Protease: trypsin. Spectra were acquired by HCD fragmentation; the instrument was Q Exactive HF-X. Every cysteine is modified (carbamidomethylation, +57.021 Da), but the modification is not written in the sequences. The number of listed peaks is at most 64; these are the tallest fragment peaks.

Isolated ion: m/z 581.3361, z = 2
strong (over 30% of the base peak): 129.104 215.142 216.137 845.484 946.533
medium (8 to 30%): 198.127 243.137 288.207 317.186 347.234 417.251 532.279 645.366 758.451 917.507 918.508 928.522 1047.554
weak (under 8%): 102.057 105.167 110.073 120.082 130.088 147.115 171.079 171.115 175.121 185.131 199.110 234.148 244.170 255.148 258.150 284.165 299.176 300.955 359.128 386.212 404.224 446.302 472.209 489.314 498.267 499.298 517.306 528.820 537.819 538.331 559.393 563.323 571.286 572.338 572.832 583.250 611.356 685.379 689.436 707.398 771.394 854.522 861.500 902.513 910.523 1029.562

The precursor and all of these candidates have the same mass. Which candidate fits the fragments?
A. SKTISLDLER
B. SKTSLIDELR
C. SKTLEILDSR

Answer: B
How many b and y ions does each candidate match? 10 for A, 12 for B and 6 for C.

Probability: 0.99
Marked peaks: 102.057 = imm E | 175.121 = y(1) | 198.127 = b(2)-18 | 199.110 = b(2)-17 | 216.137 = b(2) | 288.207 = y(2) | 299.176 = b(3)-18 | 317.186 = b(3) | 386.212 = b(4)-18 | 404.224 = b(4) | 417.251 = y(3) | 499.298 = b(5)-18 | 517.306 = b(5) | 532.279 = y(4) | 537.819 = y(9)(2+) | 645.366 = y(5) | 758.451 = y(6) | 845.484 = y(7) | 928.522 = y(8)-18 | 946.533 = y(8)
Apparently also in the isolation window: IEGGDELVLSK, 2+, precursor 580.32. Ions: 147.115 = y(1) | 234.148 = y(2) | 243.137 = b(2) | 347.234 = y(3) | 446.302 = y(4) | 472.209 = b(5) | 917.507 = y(9)